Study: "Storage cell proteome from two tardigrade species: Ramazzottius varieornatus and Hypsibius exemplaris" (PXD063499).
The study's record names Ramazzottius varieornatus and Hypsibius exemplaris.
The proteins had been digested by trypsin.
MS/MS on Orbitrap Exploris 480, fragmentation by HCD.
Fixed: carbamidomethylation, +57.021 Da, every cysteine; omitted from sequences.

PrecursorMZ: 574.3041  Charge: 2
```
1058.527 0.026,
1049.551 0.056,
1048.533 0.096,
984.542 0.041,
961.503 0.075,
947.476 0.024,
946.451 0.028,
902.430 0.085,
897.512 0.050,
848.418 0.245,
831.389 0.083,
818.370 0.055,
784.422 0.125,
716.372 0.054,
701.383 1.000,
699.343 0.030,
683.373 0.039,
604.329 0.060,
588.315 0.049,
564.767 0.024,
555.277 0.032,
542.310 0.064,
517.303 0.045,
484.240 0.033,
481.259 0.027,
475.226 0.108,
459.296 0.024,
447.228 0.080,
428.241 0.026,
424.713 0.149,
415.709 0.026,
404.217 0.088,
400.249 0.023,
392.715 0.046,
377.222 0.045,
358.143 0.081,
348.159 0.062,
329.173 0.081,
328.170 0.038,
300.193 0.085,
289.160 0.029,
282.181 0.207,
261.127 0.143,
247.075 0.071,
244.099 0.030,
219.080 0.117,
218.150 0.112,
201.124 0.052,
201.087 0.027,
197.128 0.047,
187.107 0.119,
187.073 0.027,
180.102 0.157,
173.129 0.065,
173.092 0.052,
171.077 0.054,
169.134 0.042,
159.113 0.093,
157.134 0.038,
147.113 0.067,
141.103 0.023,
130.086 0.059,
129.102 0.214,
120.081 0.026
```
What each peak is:
* 129.102 = y(1)-18
* 130.086 = y(1)-17
* 147.113 = y(1)
* 159.113 = a(2)
* 173.092 = internal-EA-28
* 187.073 = internal-GE
* 187.107 = b(2)
* 201.087 = internal-EA
* 201.124 = y(2)-17
* 218.150 = y(2)
* 261.127 = internal-IM[+15.9949]
* 282.181 = b(3)-18
* 300.193 = b(3)
* 348.159 = internal-SIM[+15.9949]
* 392.715 = y(8)-64^2
* 404.217 = y(4)
* 415.709 = y(8)-18^2
* 424.713 = y(8)^2
* 447.228 = b(4)
* 481.259 = y(9)^2
* 484.240 = internal-PSIGE
* 517.303 = y(5)
* 542.310 = parent-64^2
* 555.277 = internal-PSIGEA
* 604.329 = y(6)
* 683.373 = y(7)-18
* 701.383 = y(7)
* 784.422 = y(8)-64
* 831.389 = y(8)-17
* 848.418 = y(8)
* 961.503 = y(9)
* 984.542 = y(10)-64
* 1048.533 = y(10)
Best match: VSIM[+15.9949]PSIGEAK - 99%
Molecular formula: C49H86N12O17S | Monoisotopic mass: 1146.5955 Da | Precursor error: -1.6 ppm | Matched intensity: 70% | Bond coverage: 9 of 10 | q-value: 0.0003 | Taxon: Ramazzottius varieornatus | Measured neutral mass: 1146.594 Da | Order taken from the database: G8-E9